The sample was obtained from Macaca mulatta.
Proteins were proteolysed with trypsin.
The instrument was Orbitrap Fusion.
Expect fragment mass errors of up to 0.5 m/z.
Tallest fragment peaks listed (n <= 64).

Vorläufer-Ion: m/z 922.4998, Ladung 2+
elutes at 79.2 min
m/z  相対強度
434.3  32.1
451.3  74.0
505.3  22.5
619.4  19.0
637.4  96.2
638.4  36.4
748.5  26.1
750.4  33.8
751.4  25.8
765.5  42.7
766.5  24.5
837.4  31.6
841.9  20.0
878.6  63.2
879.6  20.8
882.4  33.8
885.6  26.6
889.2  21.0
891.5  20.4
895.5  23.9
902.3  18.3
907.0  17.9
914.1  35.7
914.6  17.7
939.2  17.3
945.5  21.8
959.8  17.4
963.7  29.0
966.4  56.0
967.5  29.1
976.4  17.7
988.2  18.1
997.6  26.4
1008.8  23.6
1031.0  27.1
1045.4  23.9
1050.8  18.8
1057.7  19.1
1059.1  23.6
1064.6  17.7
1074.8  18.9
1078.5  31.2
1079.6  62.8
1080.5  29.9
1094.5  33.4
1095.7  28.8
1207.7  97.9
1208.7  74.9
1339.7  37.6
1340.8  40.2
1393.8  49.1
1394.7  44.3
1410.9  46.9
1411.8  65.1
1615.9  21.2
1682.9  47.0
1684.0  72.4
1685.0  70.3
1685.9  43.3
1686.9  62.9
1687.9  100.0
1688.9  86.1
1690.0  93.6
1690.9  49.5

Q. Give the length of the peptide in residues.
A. Number of residues: 11.

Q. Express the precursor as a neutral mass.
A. The m/z less the proton mass (1.00728), all multiplied by 2, is 1842.985 Da.

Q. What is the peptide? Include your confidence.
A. {"[TMTpro]-EAGGMSELQWK[TMTpro]": 0.99}

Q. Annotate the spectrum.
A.
mz,ion
434.3,b1
451.3,y1
505.3,b2
619.4,b4
637.4,y2
638.4,y2+i
748.5,y3-NH3
750.4,b5
765.5,y3
766.5,y3+i
837.4,b6
878.6,y4
879.6,y4+i
966.4,b7
967.5,b7+i
1079.6,b8
1080.5,b8+i
1094.5,y6
1095.7,y6+i
1207.7,b9
1208.7,b9+i
1339.7,y9
1393.8,b10
1394.7,b10+i
1410.9,y10

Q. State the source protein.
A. Peptidase metallopeptidase domain-containing protein (EGK_05766, A0A8J8XUI8), residues 26 to 36.

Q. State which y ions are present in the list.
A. y1, y2, y3, y4, y6, y9 and y10.

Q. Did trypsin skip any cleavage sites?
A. It has none.

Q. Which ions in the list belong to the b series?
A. b1, b2, b4, b5, b6, b7, b8, b9 and b10.